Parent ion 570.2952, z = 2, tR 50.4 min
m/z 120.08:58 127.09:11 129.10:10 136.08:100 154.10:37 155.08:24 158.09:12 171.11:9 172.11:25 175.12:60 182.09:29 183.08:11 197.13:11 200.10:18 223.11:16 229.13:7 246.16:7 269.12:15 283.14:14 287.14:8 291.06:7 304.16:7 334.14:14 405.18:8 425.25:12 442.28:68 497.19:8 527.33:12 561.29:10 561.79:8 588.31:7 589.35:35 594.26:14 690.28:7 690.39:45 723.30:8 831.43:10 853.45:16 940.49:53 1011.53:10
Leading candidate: QASYTFPVAR
P(correct): 99%
Modifications: none | Mass error: -1.1 ppm | Explained intensity: 75% | Bonds covered: 8 of 9 | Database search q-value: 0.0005 | Protein match: RCR-type E3 ubiquitin transferase (PTSG_11546, F2TVK2) | Residues: 2852-2861 | Order not fixed by the main ion series: P7-V8
Labelled peaks: 175.12 = y1, 246.16 = y2, 442.28 = y4, 589.35 = y5, 690.39 = y6, 853.45 = y7, 940.49 = y8, 1011.53 = y9, 200.10 = b2, 287.14 = b3, 158.09 = y1-NH3, 229.13 = y2-NH3, 425.25 = y4-NH3, 182.09 = b2-H2O, 183.08 = b2-NH3, 269.12 = b3-H2O, 172.11 = a2, 561.29 = precursor-H2O²⁺, 561.79 = precursor-NH3²⁺, 171.11 = VA internal, 197.13 = PV internal, 120.08 = imm. F, 136.08 = imm. Y

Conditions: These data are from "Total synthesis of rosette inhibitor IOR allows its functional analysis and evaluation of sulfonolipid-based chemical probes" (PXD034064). Peptides were generated by digestion with trypsin.